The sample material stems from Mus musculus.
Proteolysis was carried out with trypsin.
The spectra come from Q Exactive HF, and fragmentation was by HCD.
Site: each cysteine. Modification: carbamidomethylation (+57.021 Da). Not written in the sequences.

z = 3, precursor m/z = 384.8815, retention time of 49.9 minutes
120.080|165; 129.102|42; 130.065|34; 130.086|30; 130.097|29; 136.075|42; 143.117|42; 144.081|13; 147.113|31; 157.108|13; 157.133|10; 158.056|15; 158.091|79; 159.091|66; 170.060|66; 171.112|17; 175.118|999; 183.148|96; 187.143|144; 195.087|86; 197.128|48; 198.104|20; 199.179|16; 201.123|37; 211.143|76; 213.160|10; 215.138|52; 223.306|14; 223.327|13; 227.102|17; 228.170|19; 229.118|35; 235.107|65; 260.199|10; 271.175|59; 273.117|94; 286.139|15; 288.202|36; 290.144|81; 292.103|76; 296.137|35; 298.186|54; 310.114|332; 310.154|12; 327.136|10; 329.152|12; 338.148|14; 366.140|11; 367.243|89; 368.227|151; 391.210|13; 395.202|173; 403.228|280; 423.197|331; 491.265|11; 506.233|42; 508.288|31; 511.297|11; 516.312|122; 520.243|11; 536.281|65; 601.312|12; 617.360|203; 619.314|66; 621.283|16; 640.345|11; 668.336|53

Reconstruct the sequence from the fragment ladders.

Precursor: m/z 384.8815; charge: 3+; neutral mass: 1151.623 Da.

y-ion ladder, read starting at the C-terminus, from H2O plus a proton (19.018):
y1 175.118: +156.100 = R
y2 290.144: +115.026 = D
y3 403.228: +113.084 = L/I
y4 516.312: +113.084 = L/I
y5 617.360: +101.048 = T
Taking the last y ion from MH+ leaves 535.27 = an unread stretch

Stepping through the b ions from the N-terminus, beginning from a proton (1.007):
b2 195.087: +194.080 = a gap, perhaps G + H
b3 310.114: +115.027 = D
b4 423.197: +113.083 = L/I
b5 536.281: +113.084 = L/I

These singly charged ions give only part of the sequence: <194.080>DLLTLLDR. L stands for leucine or isoleucine, which have the same mass.

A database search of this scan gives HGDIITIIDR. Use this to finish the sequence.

HG weighs 194.080, for the gap of 194.080.
Its calculated mass is 1151.630 Da, and the precursor gives 1151.623.

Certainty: 0.99
Ions assigned:
175.118: y1
290.144: y2
403.228: y3
516.312: y4
617.360: y5
508.288: y9²⁺
195.087: b2
310.114: b3
423.197: b4
536.281: b5
157.108: y1-H2O
158.091: y1-NH3
273.117: y2-NH3
292.103: b3-H2O
619.314: b6-H2O
395.202: a4
187.143: int IT-CO
197.128: int IT-H2O
201.123: int DI-CO
215.138: int IT
229.118: int DI
286.139: int GDI